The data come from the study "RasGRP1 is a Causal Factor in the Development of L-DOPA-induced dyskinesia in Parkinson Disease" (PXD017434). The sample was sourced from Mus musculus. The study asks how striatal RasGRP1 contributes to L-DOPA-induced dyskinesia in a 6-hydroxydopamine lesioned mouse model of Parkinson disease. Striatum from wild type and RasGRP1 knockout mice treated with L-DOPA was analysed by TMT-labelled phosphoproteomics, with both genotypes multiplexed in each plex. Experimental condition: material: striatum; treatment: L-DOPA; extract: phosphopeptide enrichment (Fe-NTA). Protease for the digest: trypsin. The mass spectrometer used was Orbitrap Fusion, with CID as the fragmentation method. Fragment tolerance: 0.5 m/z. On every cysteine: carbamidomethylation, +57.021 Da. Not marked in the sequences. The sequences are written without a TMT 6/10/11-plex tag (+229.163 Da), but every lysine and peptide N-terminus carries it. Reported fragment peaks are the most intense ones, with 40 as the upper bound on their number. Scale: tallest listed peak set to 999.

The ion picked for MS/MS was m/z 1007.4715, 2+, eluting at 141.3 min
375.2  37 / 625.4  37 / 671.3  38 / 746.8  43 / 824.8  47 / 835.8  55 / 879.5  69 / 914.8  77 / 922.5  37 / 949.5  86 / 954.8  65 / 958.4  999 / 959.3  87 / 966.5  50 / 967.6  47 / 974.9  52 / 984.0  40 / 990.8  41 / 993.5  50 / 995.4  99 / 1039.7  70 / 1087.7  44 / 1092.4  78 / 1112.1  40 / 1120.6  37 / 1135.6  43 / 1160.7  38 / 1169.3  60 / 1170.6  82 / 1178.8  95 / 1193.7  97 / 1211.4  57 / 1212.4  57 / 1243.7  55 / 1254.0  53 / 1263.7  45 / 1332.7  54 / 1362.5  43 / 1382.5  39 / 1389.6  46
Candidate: S(+79.97)VEGPGGLEPSLDEYR, 0.90
Elemental formula: C81[13C]4H134N20[15N]O33P; Intensity explained: 43%; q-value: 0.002; Neutral mass: 2012.928 Da; Residues the ladder does not order: S1-E3, P5-G6, G7-E9, P10-R16
What each peak is: b3 at 625.4, y7 at 879.5, precursor-98^2+ at 958.4, b9 at 1135.6, y10-18 at 1160.7, y10 at 1178.8, y12 at 1332.7, y13 at 1389.6